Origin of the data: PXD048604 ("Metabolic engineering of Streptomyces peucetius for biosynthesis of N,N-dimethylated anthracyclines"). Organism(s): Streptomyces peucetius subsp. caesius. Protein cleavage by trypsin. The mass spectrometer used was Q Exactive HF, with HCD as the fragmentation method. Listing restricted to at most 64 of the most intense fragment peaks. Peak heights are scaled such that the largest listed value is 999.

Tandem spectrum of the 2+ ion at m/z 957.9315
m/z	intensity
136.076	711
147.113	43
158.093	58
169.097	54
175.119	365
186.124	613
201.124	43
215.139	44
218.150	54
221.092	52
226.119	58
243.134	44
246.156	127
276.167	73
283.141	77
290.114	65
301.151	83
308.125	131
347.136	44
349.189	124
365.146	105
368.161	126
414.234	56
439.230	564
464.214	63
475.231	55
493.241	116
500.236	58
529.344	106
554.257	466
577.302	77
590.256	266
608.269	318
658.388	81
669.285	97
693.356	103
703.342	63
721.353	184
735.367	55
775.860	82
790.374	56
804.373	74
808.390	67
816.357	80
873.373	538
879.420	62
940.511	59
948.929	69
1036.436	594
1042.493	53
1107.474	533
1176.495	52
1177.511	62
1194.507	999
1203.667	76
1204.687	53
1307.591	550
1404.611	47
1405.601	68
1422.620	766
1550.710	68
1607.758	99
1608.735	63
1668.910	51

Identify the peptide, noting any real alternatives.
SGYGKDLSAYGFDDYTR - firm

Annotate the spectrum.
mz,ion
136.076,imm. Y
158.093,y1-NH3
175.119,y1
186.124,internal-GK
201.124,internal-LS
221.092,internal-GY
276.167,y2
290.114,b3-H2O
301.151,internal-GKD
308.125,b3
347.136,b4-H2O
349.189,internal-YGK
365.146,b4
368.161,internal-YGF
414.234,internal-GKDL
439.230,y3
464.214,internal-YGKD
475.231,b5-H2O
493.241,b5
554.257,y4
590.256,b6-H2O
608.269,b6
669.285,y5
693.356,a7
703.342,b7-H2O
721.353,b7
775.860,y13 2+
790.374,b8-H2O
804.373,y14 2+
808.390,b8
816.357,y6
873.373,y7
879.420,b9
948.929,prec-H2O 2+
1036.436,y8
1042.493,b10
1107.474,y9
1176.495,y10-H2O
1194.507,y10
1307.591,y11
1404.611,y12-H2O
1405.601,y12-NH3
1422.620,y12
1550.710,y13